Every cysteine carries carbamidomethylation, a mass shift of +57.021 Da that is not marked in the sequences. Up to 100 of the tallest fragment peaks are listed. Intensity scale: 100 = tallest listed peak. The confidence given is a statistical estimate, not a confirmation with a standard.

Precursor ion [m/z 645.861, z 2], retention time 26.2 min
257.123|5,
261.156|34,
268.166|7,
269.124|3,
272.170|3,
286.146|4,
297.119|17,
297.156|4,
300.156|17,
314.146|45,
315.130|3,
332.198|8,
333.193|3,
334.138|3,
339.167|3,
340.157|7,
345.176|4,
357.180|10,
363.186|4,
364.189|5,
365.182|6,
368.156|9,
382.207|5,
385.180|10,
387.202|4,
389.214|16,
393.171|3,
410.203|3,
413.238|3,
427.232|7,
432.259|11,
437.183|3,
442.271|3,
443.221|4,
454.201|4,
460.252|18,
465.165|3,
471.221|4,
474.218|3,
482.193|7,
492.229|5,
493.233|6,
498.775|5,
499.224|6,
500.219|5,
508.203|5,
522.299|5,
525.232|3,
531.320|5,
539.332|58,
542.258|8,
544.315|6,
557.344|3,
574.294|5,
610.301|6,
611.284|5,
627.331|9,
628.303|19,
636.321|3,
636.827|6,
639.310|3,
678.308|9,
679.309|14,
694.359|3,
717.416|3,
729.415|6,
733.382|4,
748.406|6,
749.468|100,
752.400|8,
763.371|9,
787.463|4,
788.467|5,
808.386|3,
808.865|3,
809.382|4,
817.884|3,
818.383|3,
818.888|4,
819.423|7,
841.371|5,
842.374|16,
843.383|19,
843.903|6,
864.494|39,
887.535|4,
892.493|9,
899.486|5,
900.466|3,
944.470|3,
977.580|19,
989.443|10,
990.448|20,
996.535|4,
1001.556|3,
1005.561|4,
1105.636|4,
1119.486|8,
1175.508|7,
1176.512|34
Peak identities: 539.332 is y5, 749.468 is y7 +PI, 864.494 is y8 +D, 977.580 is y9 +L, 1105.636 is y10 +Q, 314.146 is b3 +ANQ, 427.232 is b4 +L, 542.258 is b5 +D, 639.310 is b6 +P, 752.400 is b7 +I, 522.299 is y5-NH3, 544.315 is y10-H2O 2+, 297.119 is b3-NH3, 410.203 is b4-NH3, 525.232 is b5-NH3, 268.166 is int(IPG), 357.180 is int(QLD), 471.221 is int(NQLD)
Suggested sequence: ANQLDPIPGPLR
Posterior probability: 99%
PTMs: none | Molecular formula: C57H95N17O17 | Calculated monoisotopic mass: 1289.7092 Da | Bonds covered: 6 of 11 | Neutral mass: 1289.707 Da | Cleavage: one end was not made by the enzyme

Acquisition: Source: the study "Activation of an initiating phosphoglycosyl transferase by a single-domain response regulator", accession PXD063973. The sample was obtained from Myxococcus xanthus DK 1622. Experimental condition: strain: DK1622 background; material: cells. Digest: trypsin. Precursors were fragmented using HCD; instrument: Orbitrap Exploris 480.